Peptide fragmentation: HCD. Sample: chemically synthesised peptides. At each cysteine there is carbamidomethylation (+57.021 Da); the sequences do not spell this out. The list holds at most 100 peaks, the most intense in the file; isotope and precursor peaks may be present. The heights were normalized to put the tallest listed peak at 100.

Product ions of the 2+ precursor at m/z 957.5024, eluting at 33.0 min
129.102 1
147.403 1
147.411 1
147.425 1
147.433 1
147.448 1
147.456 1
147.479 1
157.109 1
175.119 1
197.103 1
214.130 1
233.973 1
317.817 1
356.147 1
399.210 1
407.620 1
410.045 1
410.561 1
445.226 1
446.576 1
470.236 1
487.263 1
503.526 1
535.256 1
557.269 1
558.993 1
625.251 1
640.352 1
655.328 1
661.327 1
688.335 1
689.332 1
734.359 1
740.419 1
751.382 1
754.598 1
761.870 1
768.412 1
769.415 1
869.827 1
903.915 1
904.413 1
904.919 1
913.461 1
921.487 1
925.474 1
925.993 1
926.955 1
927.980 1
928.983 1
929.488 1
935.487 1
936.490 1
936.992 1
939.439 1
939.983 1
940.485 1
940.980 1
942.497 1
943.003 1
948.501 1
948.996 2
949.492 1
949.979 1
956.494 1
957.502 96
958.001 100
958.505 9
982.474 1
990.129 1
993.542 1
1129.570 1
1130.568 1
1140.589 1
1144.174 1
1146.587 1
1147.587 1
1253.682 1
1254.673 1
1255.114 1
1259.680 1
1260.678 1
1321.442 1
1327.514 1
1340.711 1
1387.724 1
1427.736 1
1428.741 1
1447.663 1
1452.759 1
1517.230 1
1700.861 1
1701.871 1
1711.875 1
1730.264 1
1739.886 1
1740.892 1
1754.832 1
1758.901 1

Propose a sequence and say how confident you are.
#1 GRGQQQLPQFLSSPSQR 99%

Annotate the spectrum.
157.109 (y1-H2O) | 175.119 (y1) | 197.103 (b2-NH3) | 214.130 (b2) | 399.210 (b4) | 470.236 (y4-NH3) | 487.263 (y4) | 557.269 (y5-NH3) | 655.328 (b6) | 661.327 (y6) | 740.419 (a7) | 751.382 (b7-NH3) | 768.412 (b7) | 769.415 (b7 iso1) | 921.487 (y8) | 948.501 (precursor-H2O(2+)) | 948.996 (precursor-NH3(2+)) | 949.492 (precursor-NH3(2+) iso1) | 957.502 (precursor(2+)) | 958.001 (precursor(2+) iso1) | 958.505 (precursor(2+) iso2) | 1129.570 (y10-NH3) | 1130.568 (y10-NH3 iso1) | 1140.589 (b10) | 1146.587 (y10) | 1147.587 (y10 iso1) | 1253.682 (b11) | 1259.680 (y11) | 1260.678 (y11 iso1) | 1340.711 (b12) | 1387.724 (y12) | 1427.736 (b13) | 1428.741 (b13 iso1) | 1700.861 (y15) | 1701.871 (y15 iso1) | 1739.886 (b16) | 1740.892 (b16 iso1)

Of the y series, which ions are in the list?
y1, y4, y6, y8, y10, y11, y12 and y15.

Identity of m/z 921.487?
m/z: 921.487 | Ion: y8 | Description: the last 8 residues (FLSSPSQR), charge 1+

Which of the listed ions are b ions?
b2, b4, b6, b7, b10, b11, b12, b13 and b16.

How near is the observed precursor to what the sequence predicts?
theoretical_mz=957.5007; error=+1.8 ppm.